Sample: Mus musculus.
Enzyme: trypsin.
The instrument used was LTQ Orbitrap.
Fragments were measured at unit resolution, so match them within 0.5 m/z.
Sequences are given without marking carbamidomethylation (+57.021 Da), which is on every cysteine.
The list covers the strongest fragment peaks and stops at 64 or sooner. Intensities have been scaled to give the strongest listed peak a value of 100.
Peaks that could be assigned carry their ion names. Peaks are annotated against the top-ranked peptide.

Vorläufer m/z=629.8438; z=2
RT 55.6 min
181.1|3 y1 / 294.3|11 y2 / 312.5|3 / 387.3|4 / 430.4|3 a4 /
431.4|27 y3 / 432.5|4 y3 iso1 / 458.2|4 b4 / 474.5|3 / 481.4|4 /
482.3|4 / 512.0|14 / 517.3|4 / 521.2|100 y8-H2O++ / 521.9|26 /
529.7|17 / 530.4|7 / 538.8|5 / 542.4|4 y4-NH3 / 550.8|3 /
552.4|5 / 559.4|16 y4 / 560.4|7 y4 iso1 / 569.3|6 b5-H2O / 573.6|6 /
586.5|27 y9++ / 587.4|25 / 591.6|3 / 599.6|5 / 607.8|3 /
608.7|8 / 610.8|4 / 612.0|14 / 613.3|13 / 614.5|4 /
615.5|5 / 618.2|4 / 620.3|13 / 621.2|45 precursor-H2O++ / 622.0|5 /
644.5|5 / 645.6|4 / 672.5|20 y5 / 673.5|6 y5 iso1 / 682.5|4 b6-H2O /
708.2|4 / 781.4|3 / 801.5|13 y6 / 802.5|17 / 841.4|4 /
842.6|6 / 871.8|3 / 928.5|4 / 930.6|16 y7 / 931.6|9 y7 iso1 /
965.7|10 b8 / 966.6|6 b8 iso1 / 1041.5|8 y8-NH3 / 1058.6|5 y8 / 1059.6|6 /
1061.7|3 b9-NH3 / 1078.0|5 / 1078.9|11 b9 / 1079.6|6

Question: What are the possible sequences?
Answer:
1) SIQEELQHLR(+6) (prob. 99%)

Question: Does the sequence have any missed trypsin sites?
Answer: No missed cleavages.

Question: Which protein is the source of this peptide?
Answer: Plectin (Plec, Q9QXS1), residues 1562 to 1571.

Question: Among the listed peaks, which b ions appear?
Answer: b4, b8 and b9.